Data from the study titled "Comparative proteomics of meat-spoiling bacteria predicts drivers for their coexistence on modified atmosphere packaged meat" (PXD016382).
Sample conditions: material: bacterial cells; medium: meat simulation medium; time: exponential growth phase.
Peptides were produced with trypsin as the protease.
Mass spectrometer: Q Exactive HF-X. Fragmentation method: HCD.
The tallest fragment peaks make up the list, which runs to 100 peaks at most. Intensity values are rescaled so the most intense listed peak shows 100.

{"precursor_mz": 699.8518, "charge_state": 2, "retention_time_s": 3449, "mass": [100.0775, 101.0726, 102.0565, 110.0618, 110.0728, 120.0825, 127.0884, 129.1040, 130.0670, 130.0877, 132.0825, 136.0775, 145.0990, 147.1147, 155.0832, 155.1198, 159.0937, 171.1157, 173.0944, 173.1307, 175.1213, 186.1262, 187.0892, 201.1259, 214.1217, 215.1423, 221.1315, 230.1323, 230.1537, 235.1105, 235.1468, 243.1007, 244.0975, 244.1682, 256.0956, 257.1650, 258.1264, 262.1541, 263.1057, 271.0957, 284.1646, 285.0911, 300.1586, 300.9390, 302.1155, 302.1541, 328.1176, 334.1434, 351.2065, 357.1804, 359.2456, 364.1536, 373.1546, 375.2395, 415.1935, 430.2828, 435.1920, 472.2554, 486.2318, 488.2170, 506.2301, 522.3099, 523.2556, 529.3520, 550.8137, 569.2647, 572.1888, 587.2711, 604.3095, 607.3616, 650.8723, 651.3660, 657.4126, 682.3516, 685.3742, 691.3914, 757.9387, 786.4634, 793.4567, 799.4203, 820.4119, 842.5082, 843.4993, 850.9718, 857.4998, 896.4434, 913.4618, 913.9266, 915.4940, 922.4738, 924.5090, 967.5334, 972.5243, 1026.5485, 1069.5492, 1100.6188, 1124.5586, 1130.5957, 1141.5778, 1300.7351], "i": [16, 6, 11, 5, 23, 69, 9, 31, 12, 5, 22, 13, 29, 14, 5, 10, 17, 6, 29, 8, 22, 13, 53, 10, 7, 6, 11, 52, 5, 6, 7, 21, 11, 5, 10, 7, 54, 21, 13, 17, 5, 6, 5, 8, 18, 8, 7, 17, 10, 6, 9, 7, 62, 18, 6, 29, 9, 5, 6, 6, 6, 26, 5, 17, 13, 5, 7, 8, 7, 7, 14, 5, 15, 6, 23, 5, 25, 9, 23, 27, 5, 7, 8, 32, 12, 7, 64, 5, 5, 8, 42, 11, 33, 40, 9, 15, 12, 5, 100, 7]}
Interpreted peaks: 120.0825: imm F; 136.0775: imm Y; 159.0937: imm W; 175.1213: y1; 230.1323: a2; 258.1264: b2; 262.1541: y2; 373.1546: b3; 375.2395: y3; 522.3099: y4; 685.3742: y5; 799.4203: y6; 896.4434: y7-NH3; 913.4618: y7; 1026.5485: y8; 1124.5586: y9-NH3; 1141.5778: y9
Top candidate: AWDLNNYFLSR
Conf.: 99%
Other candidates: -
Molecular formula: C65H91N17O18
Theoretical neutral mass: 1397.6728 Da
Intensity explained: 39%
Cleavages seen: 9 of 10
Neutral mass: 1397.689 Da
Stretches of unproven order: A1-W2